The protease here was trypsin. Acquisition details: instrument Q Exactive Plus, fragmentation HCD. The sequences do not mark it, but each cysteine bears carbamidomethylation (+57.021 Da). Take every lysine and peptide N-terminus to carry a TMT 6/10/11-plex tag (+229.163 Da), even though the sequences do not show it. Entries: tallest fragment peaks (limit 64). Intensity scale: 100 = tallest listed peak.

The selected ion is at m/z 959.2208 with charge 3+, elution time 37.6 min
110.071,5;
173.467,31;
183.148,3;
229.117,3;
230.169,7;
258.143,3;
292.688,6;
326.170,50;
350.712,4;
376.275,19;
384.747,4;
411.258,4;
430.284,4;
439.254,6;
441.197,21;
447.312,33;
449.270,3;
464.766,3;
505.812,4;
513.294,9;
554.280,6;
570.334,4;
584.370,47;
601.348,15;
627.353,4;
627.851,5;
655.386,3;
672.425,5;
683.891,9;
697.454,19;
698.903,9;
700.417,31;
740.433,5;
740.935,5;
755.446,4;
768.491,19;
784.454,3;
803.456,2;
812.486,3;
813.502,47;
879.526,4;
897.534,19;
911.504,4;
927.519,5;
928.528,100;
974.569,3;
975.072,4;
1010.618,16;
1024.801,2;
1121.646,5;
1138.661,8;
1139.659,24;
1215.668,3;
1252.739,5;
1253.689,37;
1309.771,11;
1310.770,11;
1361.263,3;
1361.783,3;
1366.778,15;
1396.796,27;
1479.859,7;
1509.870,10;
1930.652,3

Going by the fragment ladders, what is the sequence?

The 3+ precursor at m/z 959.2208 corresponds to a neutral mass of 2874.641 Da.

Series: y; read from: C-terminus; start: water plus a proton (19.018):
y1 376.275: +357.257 = K(+229.16)
y2 447.312: +71.037 = A
y3 584.370: +137.058 = H
y4 697.454: +113.084 = L/I
y5 768.491: +71.037 = A
y6 897.534: +129.043 = E
y7 1010.618: +113.084 = L/I
y8 1139.659: +129.041 = E
y9 1252.739: +113.080 = L/I
y10 1309.771: +57.032 = G
y11 1396.796: +87.025 = S
y12 1509.870: +113.074 = L/I
What is left from the last y ion to MH+: 1365.78 = a stretch that the mass alone does not identify

The b ladder begins at 1.007 (a proton) and is read from the N-terminus:
b2 430.284: +429.277 = a gap that could be L/I + S, or T + V, after taking off the terminal +229.16
b4 601.348: +171.064 = a gap that could be G + N
b5 700.417: +99.069 = V
b6 813.502: +113.085 = L/I
b7 928.528: +115.026 = D
b9 1138.661: +210.133 = a gap that could be L/I + P
b10 1253.689: +115.028 = D
b11 1366.778: +113.089 = L/I
b12 1479.859: +113.081 = L/I

Combined: {429.277}{171.064}VLD{210.133}DLLSGLELEALHAK. These steps give only the mass of each gap. Mass does not tell L from I, so L stands for either.

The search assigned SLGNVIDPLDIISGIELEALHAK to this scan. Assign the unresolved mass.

Gap 429.277 -> [TMT6plex]-SL (429.279)
Gap 171.064 -> GN (171.064)
Gap 210.133 -> PL (210.137)
Its calculated mass is 2874.647 Da, and the precursor gives 2874.641.

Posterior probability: 0.99
Labelled peaks: [(928.53, "b7+"), (326.17, "internal IDP"), (813.50, "b6+"), (584.37, "y3+"), (1253.69, "b10+"), (447.31, "y2+"), (700.42, "b5+"), (1396.80, "y11+"), (1139.66, "y8+"), (441.20, "internal DPLD"), (376.28, "y1+"), (768.49, "y5+"), (697.45, "y4+"), (897.53, "y6+"), (1010.62, "y7+"), (601.35, "b4+"), (1366.78, "b11+"), (1310.77, "y10+ M+1"), (1309.77, "y10+"), (1509.87, "y12+"), (698.90, "y11++"), (1138.66, "b9+"), (230.17, "intact tag"), (1479.86, "b12+"), (439.25, "internal IDPL"), (292.69, "y3++"), (1121.65, "b9-NH3+"), (110.07, "Imm-H"), (672.43, "a5+"), (1252.74, "y9+"), (430.28, "b2+"), (755.45, "y12++"), (570.33, "y8++"), (384.75, "y5++"), (879.53, "y6-H2O+"), (975.07, "y16++ M+1"), (505.81, "y7++"), (911.50, "b7-NH3+"), (655.39, "y10++"), (449.27, "y6++"), (974.57, "y16++"), (229.12, "internal ID"), (258.14, "internal ISG")]